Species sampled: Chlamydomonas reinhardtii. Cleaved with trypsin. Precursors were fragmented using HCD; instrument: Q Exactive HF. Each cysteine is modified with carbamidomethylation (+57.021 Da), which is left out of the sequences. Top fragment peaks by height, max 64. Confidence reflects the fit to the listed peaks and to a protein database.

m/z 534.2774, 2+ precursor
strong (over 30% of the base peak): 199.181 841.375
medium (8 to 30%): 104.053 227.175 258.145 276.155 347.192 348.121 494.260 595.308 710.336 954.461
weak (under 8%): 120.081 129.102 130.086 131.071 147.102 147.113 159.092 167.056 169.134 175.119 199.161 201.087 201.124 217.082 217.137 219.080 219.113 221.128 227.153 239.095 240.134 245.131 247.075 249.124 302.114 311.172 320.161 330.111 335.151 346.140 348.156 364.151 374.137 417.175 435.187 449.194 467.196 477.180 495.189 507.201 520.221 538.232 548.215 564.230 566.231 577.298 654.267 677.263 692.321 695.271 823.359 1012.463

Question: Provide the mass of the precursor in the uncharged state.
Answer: With 1.00728 as the proton mass, (m/z − 1.00728) × 2 = 1066.540 Da.

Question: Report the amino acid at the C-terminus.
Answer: That is lysine (K).

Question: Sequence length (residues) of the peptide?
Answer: 9 residues long.

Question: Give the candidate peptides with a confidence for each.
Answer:
- LLMDTFAEK	99%

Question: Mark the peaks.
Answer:
ion	m/z
imm. M	104.053
imm. F	120.081
y1-H2O	129.102
y1-NH3	130.086
y1	147.113
a2	199.181
internal AE	201.087
internal DT	217.082
internal LM-CO	217.137
internal MD-CO	219.080
internal FA	219.113
internal TF-CO	221.128
b2	227.175
internal LM	245.131
internal MD	247.075
internal TF	249.124
y2-H2O	258.145
y2	276.155
internal TFA	320.161
internal MDT-H2O	330.111
internal DTF-H2O	346.140
y3	347.192
internal MDT	348.121
internal FAE	348.156
internal DTF	364.151
internal DTFA	435.187
y4	494.260
internal MDTF	495.189
y5-H2O	577.298
y5	595.308
y6-H2O	692.321
y6	710.336
y7-H2O	823.359
y7	841.375
y8	954.461

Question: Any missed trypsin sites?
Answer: None were missed.